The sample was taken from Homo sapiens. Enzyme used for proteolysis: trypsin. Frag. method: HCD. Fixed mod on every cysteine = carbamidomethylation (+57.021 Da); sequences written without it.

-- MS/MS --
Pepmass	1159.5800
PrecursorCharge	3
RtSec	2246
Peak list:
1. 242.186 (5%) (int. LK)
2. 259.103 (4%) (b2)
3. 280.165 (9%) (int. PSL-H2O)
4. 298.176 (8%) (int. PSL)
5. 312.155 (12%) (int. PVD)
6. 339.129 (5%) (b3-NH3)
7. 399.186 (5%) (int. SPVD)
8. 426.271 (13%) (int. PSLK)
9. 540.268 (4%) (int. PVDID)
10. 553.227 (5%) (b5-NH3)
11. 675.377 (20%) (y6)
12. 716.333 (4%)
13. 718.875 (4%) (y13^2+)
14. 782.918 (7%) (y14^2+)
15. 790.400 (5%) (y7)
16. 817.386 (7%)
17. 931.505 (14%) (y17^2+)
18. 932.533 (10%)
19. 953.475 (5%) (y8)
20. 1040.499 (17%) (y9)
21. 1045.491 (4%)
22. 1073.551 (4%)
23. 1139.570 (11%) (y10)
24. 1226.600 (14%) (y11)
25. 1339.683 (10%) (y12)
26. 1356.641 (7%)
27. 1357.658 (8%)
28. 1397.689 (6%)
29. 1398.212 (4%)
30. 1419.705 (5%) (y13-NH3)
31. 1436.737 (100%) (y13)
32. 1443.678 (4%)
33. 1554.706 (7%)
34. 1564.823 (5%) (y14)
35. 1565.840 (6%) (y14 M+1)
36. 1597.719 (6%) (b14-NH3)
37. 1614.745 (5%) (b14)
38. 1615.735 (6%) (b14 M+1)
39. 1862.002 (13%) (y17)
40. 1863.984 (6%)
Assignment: (carb)-QSPVDIDTHTAKYDPSLKPLSVSYDQATSLR at M+1 (weak, 60%) or (carb)-Q(deam)SPVDIDTHTAKYDPSLKPLSVSYDQATSLR (very weak, 30%)
Either deamidation, or the instrument picked a heavier isotope.
Protein: Carbonic anhydrase 2 (CA2, P00918)
Residues: 28-58
Species: Homo sapiens
Observed mass: 3475.718 Da (M+1 peak)